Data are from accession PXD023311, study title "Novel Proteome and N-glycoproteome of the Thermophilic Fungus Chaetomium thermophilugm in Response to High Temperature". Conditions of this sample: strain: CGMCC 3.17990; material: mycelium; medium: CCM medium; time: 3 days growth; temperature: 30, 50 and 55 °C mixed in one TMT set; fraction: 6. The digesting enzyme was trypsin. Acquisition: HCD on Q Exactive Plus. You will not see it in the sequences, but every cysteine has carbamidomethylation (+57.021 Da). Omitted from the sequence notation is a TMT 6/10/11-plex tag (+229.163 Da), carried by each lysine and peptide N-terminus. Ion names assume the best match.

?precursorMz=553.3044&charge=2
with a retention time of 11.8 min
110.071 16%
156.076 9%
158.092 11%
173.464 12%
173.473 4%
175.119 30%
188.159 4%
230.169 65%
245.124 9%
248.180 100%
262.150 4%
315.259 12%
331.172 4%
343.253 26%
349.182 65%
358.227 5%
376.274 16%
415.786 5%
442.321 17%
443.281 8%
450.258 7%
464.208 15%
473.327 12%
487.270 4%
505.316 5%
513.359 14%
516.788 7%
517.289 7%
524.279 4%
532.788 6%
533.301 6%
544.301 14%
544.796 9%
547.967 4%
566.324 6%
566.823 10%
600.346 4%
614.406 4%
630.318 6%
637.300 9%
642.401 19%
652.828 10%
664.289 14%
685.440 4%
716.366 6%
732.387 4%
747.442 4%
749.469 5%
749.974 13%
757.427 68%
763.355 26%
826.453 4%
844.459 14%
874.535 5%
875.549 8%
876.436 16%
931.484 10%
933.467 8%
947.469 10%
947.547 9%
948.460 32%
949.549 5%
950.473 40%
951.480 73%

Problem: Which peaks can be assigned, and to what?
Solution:
  175.119 y1
  262.150 y2
  349.182 y3
  464.208 y4
  664.289 y6
  763.355 y7
  343.253 b1
  442.321 b2
  513.359 b3
  642.401 b4
  757.427 b5
  844.459 b6
  931.484 b7
  158.092 y1-NH3
  245.124 y2-NH3
  331.172 y3-H2O
  826.453 b6-H2O
  315.259 a1
  614.406 a4
  544.301 precursor-H2O 2+
  544.796 precursor-NH3 2+
  230.169 cleaved tag

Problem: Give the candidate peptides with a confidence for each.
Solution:
#1 LVAEDSSR [0.99]